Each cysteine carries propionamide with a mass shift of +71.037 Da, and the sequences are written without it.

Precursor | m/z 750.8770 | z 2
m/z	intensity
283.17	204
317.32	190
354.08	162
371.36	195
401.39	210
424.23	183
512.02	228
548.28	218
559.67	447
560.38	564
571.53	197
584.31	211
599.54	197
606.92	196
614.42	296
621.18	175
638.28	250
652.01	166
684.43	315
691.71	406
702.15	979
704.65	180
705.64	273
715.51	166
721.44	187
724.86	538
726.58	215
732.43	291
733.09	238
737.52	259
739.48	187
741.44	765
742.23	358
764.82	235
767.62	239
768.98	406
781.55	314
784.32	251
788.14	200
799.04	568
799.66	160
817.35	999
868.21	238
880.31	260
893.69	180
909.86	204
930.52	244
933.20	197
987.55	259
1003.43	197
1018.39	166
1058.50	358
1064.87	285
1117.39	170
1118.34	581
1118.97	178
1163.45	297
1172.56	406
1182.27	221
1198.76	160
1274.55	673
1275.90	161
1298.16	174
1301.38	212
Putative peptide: IITDAGLDPETEAR
Match probability: 0.90
Also possible: none
Mods: none
Molecular formula: C63H105N17O25
Theoretical neutral mass: 1499.7468 Da
Error: -4.9 ppm
Intensity explained: 25%
Backbone bonds with an ion: 6 of 13
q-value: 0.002
Protein match: DeoR/GlpR transcriptional regulator (CPZ25_000940, A0A4P9C5L2)
Species: Eubacterium maltosivorans
Measured neutral mass: 1499.739 Da
Order taken from the database: T3-D4, P9-R14
What each peak is:
283.17	204	unknown
317.32	190	unknown
354.08	162	unknown
371.36	195	unknown
401.39	210	unknown
424.23	183	unknown
512.02	228	unknown
548.28	218	unknown
559.67	447	unknown
560.38	564	unknown
571.53	197	b6
584.31	211	unknown
599.54	197	unknown
606.92	196	unknown
614.42	296	unknown
621.18	175	unknown
638.28	250	unknown
652.01	166	unknown
684.43	315	b7
691.71	406	unknown
702.15	979	y6
704.65	180	unknown
705.64	273	unknown
715.51	166	unknown
721.44	187	unknown
724.86	538	unknown
726.58	215	unknown
732.43	291	unknown
733.09	238	unknown
737.52	259	unknown
739.48	187	unknown
741.44	765	precursor-H2O(2+)
742.23	358	unknown
764.82	235	unknown
767.62	239	unknown
768.98	406	unknown
781.55	314	unknown
784.32	251	unknown
788.14	200	unknown
799.04	568	unknown
799.66	160	unknown
817.35	999	y7
868.21	238	unknown
880.31	260	unknown
893.69	180	unknown
909.86	204	unknown
930.52	244	y8
933.20	197	unknown
987.55	259	y9
1003.43	197	unknown
1018.39	166	unknown
1058.50	358	y10
1064.87	285	unknown
1117.39	170	unknown
1118.34	581	unknown
1118.97	178	unknown
1163.45	297	unknown
1172.56	406	unknown
1182.27	221	unknown
1198.76	160	unknown
1274.55	673	y12
1275.90	161	unknown
1298.16	174	unknown
1301.38	212	unknown

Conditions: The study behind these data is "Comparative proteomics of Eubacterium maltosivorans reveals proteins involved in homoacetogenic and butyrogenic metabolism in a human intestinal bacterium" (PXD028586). The origin of the sample is Eubacterium maltosivorans. Conditions of this sample: material: cells; time: late exponential phase. Cleavage enzyme: trypsin. Instrument used: LTQ Orbitrap. Fragmentation used: CID. Fragment tolerance: 0.5 m/z.